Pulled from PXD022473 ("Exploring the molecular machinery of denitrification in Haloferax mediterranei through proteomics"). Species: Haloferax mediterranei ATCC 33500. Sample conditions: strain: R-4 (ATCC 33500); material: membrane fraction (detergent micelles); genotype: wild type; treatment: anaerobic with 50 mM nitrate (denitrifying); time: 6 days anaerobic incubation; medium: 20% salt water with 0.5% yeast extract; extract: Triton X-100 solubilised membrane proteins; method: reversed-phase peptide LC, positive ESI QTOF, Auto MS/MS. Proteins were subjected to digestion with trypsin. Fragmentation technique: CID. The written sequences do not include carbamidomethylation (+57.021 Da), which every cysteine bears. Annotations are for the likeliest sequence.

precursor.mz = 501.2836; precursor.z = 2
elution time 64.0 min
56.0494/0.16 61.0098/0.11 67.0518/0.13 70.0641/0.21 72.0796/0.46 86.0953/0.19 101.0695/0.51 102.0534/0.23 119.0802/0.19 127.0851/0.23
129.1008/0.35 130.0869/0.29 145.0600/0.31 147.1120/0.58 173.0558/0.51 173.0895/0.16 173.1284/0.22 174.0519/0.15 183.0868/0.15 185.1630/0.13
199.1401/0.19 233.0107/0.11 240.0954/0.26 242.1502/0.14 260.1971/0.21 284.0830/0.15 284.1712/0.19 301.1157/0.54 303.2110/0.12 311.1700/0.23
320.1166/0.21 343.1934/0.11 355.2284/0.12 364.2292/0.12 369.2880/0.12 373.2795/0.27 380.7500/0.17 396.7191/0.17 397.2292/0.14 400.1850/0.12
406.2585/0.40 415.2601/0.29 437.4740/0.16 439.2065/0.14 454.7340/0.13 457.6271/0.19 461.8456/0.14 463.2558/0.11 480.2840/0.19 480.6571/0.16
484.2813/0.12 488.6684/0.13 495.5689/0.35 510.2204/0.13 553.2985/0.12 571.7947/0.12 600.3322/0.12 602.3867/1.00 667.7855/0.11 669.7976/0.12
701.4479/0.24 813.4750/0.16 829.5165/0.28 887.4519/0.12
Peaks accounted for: y1 +K at 147.1120 | y2 +L at 260.1971 | y3 +L at 373.2795 | y5 +TQ at 602.3867 | y6 +V at 701.4479 | y7 +Q at 829.5165 | y7(2+) at 415.2601 | b1 +(carb)-E at 173.0558 | b2 +Q at 301.1157 | b3 +V at 400.1850 | y1-H2O at 129.1008 | y1-NH3 at 130.0869 | y7-H2O(2+) at 406.2585 | b2-NH3 at 284.0830 | a1 at 145.0600 | int(QL) at 242.1502 | immonium V at 72.0796 | immonium L/I at 86.0953 | immonium Q at 101.0695 | immonium E at 102.0534
ID: (carb)-EQVTQLLK
Certainty: 0.90
Runners-up: none
Modified residues: carbamylation on the N-terminus
Molecular formula: C43H76N12O15
Mass error: -2.7 ppm
Share of listed intensity explained: 51%
Backbone bonds with an ion: 6 of 7
Protein match: Elongation factor 1-alpha (tef1A, I3R1H3)
Stretches of unproven order: T4-Q5